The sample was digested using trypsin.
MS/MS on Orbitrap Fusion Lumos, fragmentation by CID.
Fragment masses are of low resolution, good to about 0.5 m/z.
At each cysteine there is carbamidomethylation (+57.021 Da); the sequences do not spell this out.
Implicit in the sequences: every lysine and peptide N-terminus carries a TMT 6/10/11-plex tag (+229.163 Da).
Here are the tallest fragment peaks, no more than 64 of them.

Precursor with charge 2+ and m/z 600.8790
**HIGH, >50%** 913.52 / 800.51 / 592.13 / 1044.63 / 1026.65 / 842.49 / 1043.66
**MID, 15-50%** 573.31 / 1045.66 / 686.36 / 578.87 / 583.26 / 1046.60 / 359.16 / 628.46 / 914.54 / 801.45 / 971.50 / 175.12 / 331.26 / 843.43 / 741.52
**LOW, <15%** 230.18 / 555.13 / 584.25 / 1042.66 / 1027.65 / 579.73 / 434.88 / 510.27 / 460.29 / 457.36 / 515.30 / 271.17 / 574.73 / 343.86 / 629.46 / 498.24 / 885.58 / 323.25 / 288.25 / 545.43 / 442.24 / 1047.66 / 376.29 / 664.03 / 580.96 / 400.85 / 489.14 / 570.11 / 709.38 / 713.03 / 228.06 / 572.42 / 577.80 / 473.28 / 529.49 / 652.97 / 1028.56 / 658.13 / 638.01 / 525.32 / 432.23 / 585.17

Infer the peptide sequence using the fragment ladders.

Precursor m/z = 600.8790, charge = 2+, neutral mass = 1199.743 Da.

y ions: C-terminus first, starting mass water plus a proton (19.018):
y1 175.12: +156.10 = R
y2 288.25: +113.13 = L/I
y4 515.30: +227.05 = a gap that may be A + R, or L/I + N, or Q + V (this step gives no order)
y5 628.46: +113.16 = L/I
y6 741.52: +113.06 = L/I
y7 842.49: +100.97 = T
Beyond the last y ion, up to the whole peptide (MH+): 358.26 = E with the terminal +229.16

b series, reading in from the N-terminus, initial value a proton (1.007):
b1 359.16: +358.15 = E with the terminal +229.16
b2 460.29: +101.13 = T
b3 573.31: +113.02 = L/I
b4 686.36: +113.05 = L/I
b5 800.51: +114.15 = N
b6 913.52: +113.01 = L/I
b7 1026.65: +113.13 = L/I
Remainder from the last b ion to MH+ minus water: 156.09 = R

Matched to ETILNLLR, 1199.744 Da calc. The masses do not tell L from I, so that choice is not read from the ladders.

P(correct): 0.99
Peak labels: y1 = 175.12, y2-NH3 = 271.17, y2 = 288.25, a1 = 331.26, b1 = 359.16, a2 = 432.23, b2-H2O = 442.24, b2 = 460.29, y4-NH3 = 498.24, y4 = 515.30, a3 = 545.43, b3 = 573.31, parent-H2O(2+) = 592.13, y5 = 628.46, y5 M+1 = 629.46, b4 = 686.36, y6 = 741.52, b5 = 800.51, b5 M+1 = 801.45, y7 = 842.49, y7 M+1 = 843.43, a6 = 885.58, b6 = 913.52, b6 M+1 = 914.54, b7 = 1026.65, b7 M+1 = 1027.65